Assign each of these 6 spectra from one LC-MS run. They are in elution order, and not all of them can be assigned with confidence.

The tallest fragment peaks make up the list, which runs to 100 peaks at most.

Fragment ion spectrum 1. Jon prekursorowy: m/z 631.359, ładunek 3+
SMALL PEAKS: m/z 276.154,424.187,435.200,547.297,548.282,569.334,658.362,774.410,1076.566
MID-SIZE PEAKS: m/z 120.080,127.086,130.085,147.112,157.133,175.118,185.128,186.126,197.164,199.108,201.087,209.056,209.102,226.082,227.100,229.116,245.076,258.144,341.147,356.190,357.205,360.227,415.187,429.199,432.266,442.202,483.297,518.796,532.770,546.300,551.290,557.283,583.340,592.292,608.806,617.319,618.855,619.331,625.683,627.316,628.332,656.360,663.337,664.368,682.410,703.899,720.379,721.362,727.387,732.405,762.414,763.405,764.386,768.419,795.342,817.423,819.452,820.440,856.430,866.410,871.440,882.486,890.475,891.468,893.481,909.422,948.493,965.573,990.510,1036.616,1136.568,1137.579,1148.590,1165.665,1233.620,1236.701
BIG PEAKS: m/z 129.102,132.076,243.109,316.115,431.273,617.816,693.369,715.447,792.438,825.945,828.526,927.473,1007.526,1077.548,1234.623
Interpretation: KLDEAVAEAHLGK[Carbamidomethyl]LNVK (fair, 70%)
Annotation: y(1) at 147.112, y(3) at 360.227, y(6) at 715.447, y(7) at 828.526, y(8) at 965.573, y(8)^2 at 483.297, y(9) at 1036.616, y(10) at 1165.665, y(10)^2 at 583.340, y(11) at 1236.701, y(11)^2 at 618.855, y(13)^2 at 703.899, y(14)^2 at 768.419, y(15)^2 at 825.945, y(16)^2 at 882.486, b(5) at 557.283, b(6) at 656.360, b(7) at 727.387, b(8) at 856.430, b(9) at 927.473, b(10)^2 at 532.770, b(12) at 1234.623, b(12)^2 at 617.816, y(1)-H2O at 129.102, y(1)-NH3 at 130.085, y(15)-NH3^2 at 817.423, precursor-NH3^3 at 625.683, internal DEA at 316.115, internal LDEA at 429.199

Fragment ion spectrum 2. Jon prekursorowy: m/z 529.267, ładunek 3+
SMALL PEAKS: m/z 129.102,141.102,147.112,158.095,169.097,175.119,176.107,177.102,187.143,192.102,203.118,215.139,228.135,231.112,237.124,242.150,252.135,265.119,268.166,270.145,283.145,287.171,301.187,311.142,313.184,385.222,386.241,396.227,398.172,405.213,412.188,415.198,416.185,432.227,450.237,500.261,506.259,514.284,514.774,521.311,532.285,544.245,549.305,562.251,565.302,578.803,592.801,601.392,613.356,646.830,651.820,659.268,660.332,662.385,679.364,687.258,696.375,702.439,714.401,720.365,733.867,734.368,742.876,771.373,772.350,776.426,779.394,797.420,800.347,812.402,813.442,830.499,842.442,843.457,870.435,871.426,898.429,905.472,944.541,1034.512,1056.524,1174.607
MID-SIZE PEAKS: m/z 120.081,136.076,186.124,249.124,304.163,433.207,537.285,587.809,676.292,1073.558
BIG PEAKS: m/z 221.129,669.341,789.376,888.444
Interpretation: TFYTK[Carbamidomethyl]VLNEEER (good, 90%)
Annotation: y(1) at 175.119, y(2) at 304.163, y(3) at 433.207, y(4) at 562.251, y(5) at 676.292, y(6) at 789.376, y(7) at 888.444, y(8) at 1073.558, y(8)^2 at 537.285, y(9) at 1174.607, y(9)^2 at 587.809, y(10)^2 at 669.341, y(11)^2 at 742.876, b(2) at 249.124, b(3) at 412.188, b(6) at 797.420, y(1)-NH3 at 158.095, y(3)-H2O at 415.198, y(5)-NH3 at 659.268, y(6)-H2O at 771.373, y(6)-NH3 at 772.350, y(7)-H2O at 870.435, y(7)-NH3 at 871.426, y(9)-H2O^2 at 578.803, y(10)-H2O^2 at 660.332, y(11)-H2O^2 at 733.867, y(11)-NH3^2 at 734.368, b(2)-H2O at 231.112, a(2) at 221.129, internal LN at 228.135, internal YT-CO at 237.124, internal YT at 265.119, internal FY-CO at 283.145, internal TK[Carbamidomethyl] at 287.171, internal FY at 311.142, internal TK[Carbamidomethyl]V at 386.241, internal YTK[Carbamidomethyl]-H2O at 432.227, internal YTK[Carbamidomethyl] at 450.237, internal YTK[Carbamidomethyl]V at 549.305, imm F at 120.081, imm Y at 136.076

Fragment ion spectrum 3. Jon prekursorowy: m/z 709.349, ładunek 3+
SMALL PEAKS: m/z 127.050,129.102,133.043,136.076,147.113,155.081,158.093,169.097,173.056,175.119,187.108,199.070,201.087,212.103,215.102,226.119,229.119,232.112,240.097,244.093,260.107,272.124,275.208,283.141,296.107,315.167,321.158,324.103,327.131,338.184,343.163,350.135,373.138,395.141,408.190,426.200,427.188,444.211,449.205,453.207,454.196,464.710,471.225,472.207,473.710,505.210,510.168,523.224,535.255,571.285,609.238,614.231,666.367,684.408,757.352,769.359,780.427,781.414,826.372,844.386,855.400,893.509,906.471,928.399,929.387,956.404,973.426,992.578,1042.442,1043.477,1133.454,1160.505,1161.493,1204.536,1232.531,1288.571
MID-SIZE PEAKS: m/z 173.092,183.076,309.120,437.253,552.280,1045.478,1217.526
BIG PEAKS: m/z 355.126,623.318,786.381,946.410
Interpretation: GDVEAAPEETRALYREYR as its M+1 isotope (fair, 65%)
Annotation: y(1) at 175.119, y(2) at 338.184, y(4) at 623.318, y(5) at 786.381, b(2) at 173.056, b(3) at 272.124, b(5) at 472.207, y(1)-NH3 at 158.093, y(2)-NH3 at 321.158, y(5)-NH3 at 769.359, b(5)-H2O at 454.196, a(5) at 444.211, imm Y at 136.076

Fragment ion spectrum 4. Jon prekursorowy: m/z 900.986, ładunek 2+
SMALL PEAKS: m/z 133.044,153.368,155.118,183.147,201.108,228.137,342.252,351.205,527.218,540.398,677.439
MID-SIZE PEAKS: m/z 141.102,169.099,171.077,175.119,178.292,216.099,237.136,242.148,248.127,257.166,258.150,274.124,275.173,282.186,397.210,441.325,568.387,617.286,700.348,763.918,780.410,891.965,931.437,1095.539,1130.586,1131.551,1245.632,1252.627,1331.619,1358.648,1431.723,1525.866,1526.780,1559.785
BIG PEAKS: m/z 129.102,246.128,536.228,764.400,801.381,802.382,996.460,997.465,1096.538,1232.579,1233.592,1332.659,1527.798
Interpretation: KLGAVVHVFVVDC[Carbamidomethyl]SNR as its M+1 isotope (good, 85%)
Annotation: y(1) at 175.119, y(4) at 536.228, y(8) at 996.460, y(9) at 1095.539, y(10) at 1232.579, b(6) at 568.387, b(3)-NH3 at 282.186, precursor-NH3^2 at 891.965, imm C(cam) at 133.044, y(8) iso1 at 997.465, y(9) iso1 at 1096.538, y(10) iso1 at 1233.592

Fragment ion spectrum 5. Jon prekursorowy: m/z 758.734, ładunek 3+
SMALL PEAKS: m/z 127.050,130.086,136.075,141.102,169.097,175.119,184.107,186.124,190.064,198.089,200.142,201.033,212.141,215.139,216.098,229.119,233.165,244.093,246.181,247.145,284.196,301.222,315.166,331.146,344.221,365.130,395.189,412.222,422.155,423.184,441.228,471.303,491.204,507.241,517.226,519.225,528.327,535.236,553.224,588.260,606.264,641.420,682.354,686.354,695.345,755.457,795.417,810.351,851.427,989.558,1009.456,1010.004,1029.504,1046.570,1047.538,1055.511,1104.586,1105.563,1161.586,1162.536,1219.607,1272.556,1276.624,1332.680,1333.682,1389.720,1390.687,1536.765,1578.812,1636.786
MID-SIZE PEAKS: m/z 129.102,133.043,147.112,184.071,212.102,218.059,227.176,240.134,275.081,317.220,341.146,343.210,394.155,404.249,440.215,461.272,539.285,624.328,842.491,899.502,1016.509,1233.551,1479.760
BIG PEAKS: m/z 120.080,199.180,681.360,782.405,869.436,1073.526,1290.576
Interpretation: AKPNEVVFLDDFGSNLK[Carbamidomethyl]PAR (speculative, 35%)
Annotation: y(1) at 175.119, y(3) at 343.210, y(4) at 528.327, y(5) at 641.420, y(6) at 755.457, y(7) at 842.491, y(8) at 899.502, y(9) at 1046.570, y(10) at 1161.586, y(11) at 1276.624, y(12) at 1389.720, y(13) at 1536.765, b(2) at 200.142, y(12)-H2O^2 at 686.354, y(18)-NH3^2 at 1029.504, imm F at 120.080

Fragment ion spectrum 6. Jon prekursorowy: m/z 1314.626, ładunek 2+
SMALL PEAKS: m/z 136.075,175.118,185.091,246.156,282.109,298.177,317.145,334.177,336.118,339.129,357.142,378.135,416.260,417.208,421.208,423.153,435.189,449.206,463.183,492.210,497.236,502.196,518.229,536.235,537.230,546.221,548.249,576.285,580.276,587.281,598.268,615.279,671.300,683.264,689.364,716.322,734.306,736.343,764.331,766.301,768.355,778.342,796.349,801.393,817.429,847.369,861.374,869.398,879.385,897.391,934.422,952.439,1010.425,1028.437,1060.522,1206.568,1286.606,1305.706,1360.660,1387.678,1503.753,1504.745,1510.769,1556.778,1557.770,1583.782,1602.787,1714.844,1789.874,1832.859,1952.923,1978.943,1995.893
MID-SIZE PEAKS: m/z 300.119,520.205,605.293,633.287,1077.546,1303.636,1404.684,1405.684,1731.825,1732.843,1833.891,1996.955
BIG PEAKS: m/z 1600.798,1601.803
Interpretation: PSDYGIYTMPVTPEPYQLC[Carbamidomethyl]AVAR (firm, 99%)
Annotation: y(1) at 175.118, y(2) at 246.156, y(4) at 416.260, y(5) at 576.285, y(6) at 689.364, y(7) at 817.429, y(9) at 1077.546, y(10) at 1206.568, y(11) at 1303.636, y(12) at 1404.684, y(13) at 1503.753, y(14) at 1600.798, y(15) at 1731.825, y(16) at 1832.859, b(2) at 185.091, b(3) at 300.119, b(4) at 463.183, b(5) at 520.205, b(6) at 633.287, b(7) at 796.349, b(8) at 897.391, b(9) at 1028.437, y(9)-NH3 at 1060.522, y(11)-NH3 at 1286.606, y(12)-NH3 at 1387.678, y(14)-NH3 at 1583.782, y(15)-NH3 at 1714.844, y(17)-NH3 at 1978.943, b(3)-H2O at 282.109, b(5)-H2O at 502.196, b(6)-H2O at 615.279, b(7)-H2O at 778.342, b(8)-H2O at 879.385, b(9)-H2O at 1010.425, a(5) at 492.210, a(6) at 605.293, a(7) at 768.355, a(8) at 869.398, internal PVT at 298.177, internal YGI at 334.177, internal DYG at 336.118, internal YGIY at 497.236, imm Y at 136.075, y(12) iso1 at 1405.684, y(13) iso1 at 1504.745, y(14) iso1 at 1601.803, y(15) iso1 at 1732.843

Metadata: Taxonomy: Mus musculus. enzyme=trypsin. How were the spectra acquired? On Orbitrap Fusion Lumos, using HCD.